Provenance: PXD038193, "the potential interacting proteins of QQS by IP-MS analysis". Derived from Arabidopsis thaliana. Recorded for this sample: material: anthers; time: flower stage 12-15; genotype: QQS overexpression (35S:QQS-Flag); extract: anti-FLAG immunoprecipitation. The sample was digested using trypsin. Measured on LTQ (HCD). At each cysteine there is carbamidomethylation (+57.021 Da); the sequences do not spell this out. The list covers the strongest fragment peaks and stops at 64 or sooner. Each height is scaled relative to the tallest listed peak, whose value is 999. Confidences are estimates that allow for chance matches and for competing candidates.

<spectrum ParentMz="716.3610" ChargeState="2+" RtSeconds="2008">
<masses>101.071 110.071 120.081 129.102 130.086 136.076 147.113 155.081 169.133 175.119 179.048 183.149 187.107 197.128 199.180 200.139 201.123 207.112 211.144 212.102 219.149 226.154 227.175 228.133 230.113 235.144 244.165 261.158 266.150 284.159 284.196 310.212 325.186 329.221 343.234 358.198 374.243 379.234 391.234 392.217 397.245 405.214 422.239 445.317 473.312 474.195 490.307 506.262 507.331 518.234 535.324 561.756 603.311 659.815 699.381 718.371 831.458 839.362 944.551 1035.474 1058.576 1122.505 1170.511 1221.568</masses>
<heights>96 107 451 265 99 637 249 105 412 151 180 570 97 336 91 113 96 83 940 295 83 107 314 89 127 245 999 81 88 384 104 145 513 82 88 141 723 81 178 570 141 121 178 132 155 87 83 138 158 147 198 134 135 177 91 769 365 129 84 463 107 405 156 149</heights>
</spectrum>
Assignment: LPVSPVCCQPFK (prob. 0.90) / LPVSPVCCQFPK (prob. 0.10)
The order of two neighbouring residues is in doubt.
Mods: only the fixed ones
Intensity explained: 33%
Precursor neutral mass: 1430.707 Da
Order not fixed by the main ion series: P5-Q9, P10-F11
Interpreted peaks for the leading candidate: 101.071 (Q immonium) | 120.081 (F immonium) | 129.102 (y1-H2O) | 130.086 (y1-NH3) | 147.113 (y1) | 183.149 (a2) | 211.144 (b2) | 266.150 (internal-PVS-H2O) | 284.159 (internal-PVS) | 310.212 (b3) | 379.234 (b4-H2O) | 391.234 (y3) | 397.245 (b4) | 561.756 (y9++) | 659.815 (y11++) | 1035.474 (y8) | 1122.505 (y9) | 1221.568 (y10)